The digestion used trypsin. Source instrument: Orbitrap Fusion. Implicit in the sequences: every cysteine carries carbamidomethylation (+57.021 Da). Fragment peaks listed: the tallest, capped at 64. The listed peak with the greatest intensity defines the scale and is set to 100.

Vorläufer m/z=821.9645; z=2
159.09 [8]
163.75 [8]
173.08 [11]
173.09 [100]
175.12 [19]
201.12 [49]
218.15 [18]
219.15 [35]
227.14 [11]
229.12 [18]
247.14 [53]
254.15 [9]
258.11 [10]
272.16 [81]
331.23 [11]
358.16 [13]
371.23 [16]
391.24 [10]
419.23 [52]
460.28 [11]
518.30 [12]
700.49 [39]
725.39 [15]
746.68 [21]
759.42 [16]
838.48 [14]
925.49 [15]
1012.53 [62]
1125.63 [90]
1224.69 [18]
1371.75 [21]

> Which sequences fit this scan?
TAVFVLSSLHQLEAK - high

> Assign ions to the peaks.
173.09 b2, 201.12 y2-17, 218.15 y2, 219.15 internal-VF-28, 247.14 internal-VF, 254.15 b3-18, 272.16 b3, 419.23 b4, 460.28 y4, 518.30 b5, 725.39 y6, 838.48 y7, 925.49 y8, 1012.53 y9, 1125.63 y10, 1224.69 y11, 1371.75 y12

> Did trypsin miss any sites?
It has none.

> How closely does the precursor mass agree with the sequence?
theoretical_mz=821.9618; error=+3.3 ppm.